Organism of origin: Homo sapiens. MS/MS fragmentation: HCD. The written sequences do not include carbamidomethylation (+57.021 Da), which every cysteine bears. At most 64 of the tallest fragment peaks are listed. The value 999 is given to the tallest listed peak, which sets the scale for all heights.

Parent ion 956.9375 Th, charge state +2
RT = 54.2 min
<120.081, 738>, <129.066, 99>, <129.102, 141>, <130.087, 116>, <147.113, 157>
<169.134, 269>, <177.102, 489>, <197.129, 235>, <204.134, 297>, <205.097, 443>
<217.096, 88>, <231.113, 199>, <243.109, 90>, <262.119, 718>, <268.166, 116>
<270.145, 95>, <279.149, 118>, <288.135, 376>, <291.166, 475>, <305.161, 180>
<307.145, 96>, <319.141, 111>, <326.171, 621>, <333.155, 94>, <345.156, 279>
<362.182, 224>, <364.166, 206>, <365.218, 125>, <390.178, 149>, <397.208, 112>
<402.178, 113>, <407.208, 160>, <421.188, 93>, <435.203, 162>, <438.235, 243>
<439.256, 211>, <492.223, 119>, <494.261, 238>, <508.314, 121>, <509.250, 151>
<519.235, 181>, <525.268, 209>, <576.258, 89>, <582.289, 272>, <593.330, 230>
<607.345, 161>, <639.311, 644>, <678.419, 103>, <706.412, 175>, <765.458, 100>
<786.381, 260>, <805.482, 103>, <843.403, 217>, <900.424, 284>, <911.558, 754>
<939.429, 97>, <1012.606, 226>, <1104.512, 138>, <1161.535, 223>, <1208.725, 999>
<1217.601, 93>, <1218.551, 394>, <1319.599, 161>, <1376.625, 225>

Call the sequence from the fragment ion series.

In neutral form, the 2+ precursor at m/z 956.9375 has a mass of 1911.860 Da.

For the y series, read from the C-terminus and start from water plus a proton (19.018):
y1 147.113: +128.095 = K
y2 204.134: +57.021 = G
y3 291.166: +87.032 = S
y4 438.235: +147.069 = F
y5 525.268: +87.033 = S
y6 582.289: +57.021 = G
y7 639.311: +57.022 = G
y8 786.381: +147.070 = F
y9 843.403: +57.022 = G
y10 900.424: +57.021 = G
y12 1104.512: +204.088 = a gap that fits F + G (order open)
y13 1161.535: +57.023 = G
y14 1218.551: +57.016 = G
y15 1319.599: +101.048 = T
y16 1376.625: +57.026 = G
Remainder from the last y ion to MH+: 536.24 = a stretch that the mass alone does not identify

For the b series, read from the N-terminus and start from a proton (1.007):
b2 205.097: +204.090 = a gap that fits F + G (order open)
b3 262.119: +57.022 = G
b4 333.155: +71.036 = A
b5 390.178: +57.023 = G

Joining the ladders at b 390.178 and y 1376.625: 147.07 = F

What the steps support is <204.090>GAGFGTGG<204.088>GGFGGSFSGK; they leave the rest open.

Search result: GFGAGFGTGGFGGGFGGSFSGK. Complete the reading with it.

204.090 Da is GF, whose residues add up to 204.090.
204.088 Da is FG, whose residues add up to 204.090.
The whole peptide comes to 1911.854 Da, against 1911.860 measured.

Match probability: 0.99
Fragment ions:
147.113  y1
204.134  y2
291.166  y3
438.235  y4
525.268  y5
582.289  y6
639.311  y7
786.381  y8
843.403  y9
900.424  y10
1104.512  y12
1161.535  y13
1218.551  y14
1319.599  y15
1376.625  y16
205.097  b2
262.119  b3
333.155  b4
390.178  b5
129.102  y1-H2O
130.087  y1-NH3
939.429  y11-H2O
519.235  b6-H2O
576.258  b7-H2O
177.102  a2
305.161  a4
362.182  a5
129.066  int. GA
319.141  int. GGFG
120.081  F immonium